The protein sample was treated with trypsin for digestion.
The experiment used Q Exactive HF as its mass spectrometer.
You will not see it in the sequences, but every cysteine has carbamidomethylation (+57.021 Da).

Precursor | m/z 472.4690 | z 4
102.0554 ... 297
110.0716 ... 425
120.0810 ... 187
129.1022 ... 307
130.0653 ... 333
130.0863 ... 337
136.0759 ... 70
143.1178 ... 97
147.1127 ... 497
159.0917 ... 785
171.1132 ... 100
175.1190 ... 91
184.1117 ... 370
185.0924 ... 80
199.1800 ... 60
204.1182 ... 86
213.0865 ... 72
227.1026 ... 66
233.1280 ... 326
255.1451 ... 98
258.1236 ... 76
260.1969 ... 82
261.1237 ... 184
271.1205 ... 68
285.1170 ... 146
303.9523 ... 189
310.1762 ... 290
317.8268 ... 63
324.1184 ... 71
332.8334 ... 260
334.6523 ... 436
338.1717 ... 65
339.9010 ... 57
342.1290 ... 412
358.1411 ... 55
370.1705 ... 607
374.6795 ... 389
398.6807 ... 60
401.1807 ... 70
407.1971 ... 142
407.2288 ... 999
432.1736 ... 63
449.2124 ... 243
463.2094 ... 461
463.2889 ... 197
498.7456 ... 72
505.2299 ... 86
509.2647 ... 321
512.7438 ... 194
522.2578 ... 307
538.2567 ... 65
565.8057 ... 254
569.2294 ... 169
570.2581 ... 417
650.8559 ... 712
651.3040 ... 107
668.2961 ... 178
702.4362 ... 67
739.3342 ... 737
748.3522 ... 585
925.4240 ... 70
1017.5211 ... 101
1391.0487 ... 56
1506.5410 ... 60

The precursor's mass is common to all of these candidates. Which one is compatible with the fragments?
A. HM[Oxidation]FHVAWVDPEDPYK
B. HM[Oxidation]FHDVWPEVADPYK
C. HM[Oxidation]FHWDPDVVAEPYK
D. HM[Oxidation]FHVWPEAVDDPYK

Option A.

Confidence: 99%
Peak annotations: y1+ at 147.1127; y2+ at 310.1762; y3+ at 407.2288; y3++ at 204.1182; y4+ at 522.2578; y5+ at 651.3040; y6+ at 748.3522; y6++ at 374.6795; b3+ at 432.1736; b4+ at 569.2294; b4++ at 285.1170; b5+ at 668.2961; b5++ at 334.6523; b6+ at 739.3342; b6++ at 370.1705; b7++ at 463.2094; b8++ at 512.7438; b9++ at 570.2581; y1-H2O+ at 129.1022; y1-NH3+ at 130.0863; y4-NH3+ at 505.2299; int(VA-CO) at 143.1178; int(VA) at 171.1132; int(DP-CO) at 185.0924; int(DP) at 213.0865; int(PE) at 227.1026; int(PY-CO) at 233.1280; int(AW) at 258.1236; int(PY) at 261.1237; int(DPE-H2O) at 324.1184; int(DPE) at 342.1290; int(WVD) at 401.1807; immonium E at 102.0554; immonium H at 110.0716; immonium F at 120.0810; immonium Y at 136.0759; immonium W at 159.0917